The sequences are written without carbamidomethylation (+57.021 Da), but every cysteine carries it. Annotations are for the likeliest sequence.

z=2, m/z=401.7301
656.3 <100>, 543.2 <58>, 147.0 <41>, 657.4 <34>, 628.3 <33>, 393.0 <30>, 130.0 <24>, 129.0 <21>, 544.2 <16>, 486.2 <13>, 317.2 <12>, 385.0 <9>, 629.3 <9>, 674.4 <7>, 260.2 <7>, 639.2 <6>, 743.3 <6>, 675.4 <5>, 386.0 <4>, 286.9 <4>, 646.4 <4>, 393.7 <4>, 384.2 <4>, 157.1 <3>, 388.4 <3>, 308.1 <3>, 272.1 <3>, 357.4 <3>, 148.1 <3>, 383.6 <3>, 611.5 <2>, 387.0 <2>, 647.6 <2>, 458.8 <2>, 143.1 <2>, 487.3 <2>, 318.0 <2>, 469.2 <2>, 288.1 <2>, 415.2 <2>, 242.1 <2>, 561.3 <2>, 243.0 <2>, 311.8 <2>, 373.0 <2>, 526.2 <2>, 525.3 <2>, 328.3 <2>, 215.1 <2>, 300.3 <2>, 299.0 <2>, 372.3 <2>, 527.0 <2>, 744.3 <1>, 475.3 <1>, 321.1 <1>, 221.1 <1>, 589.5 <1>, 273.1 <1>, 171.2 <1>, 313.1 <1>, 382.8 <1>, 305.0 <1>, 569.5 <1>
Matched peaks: y(1) = 147.0, y(2) = 260.2, y(3) = 317.2, y(4) = 388.4, y(7) = 646.4, b(4) = 415.2, b(5) = 486.2, b(6) = 543.2, b(7) = 656.3, y(1)-17 = 130.0, b(5)-17 = 469.2, a(1) or y(1)-18 = 129.0, a(7) or y(7)-18 = 628.3, p-18^2 = 393.0, b(5) isotope = 487.3, b(6) isotope = 544.2, y(7) isotope = 647.6, b(7) isotope = 657.4
Interpretation: RGNSAGIK - confident
PTMs: none
Formula: C32H59N13O11
Calculated monoisotopic mass: 801.4457 Da
Protein match: PDZ domain-containing protein 8 (Pdzd8, B9EJ80)
Residues: 986-993
Measured neutral mass: 801.446 Da

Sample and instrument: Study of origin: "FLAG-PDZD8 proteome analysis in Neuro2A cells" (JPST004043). Species: Mus musculus. Experimental condition: strain: Neuro2A; material: anti-FLAG immunoprecipitate from whole cell extract; extract: anti-FLAG affinity purification, SDS-PAGE. Proteins were subjected to digestion with trypsin. The data come from LTQ Orbitrap. Expect fragment mass errors of up to 0.5 m/z.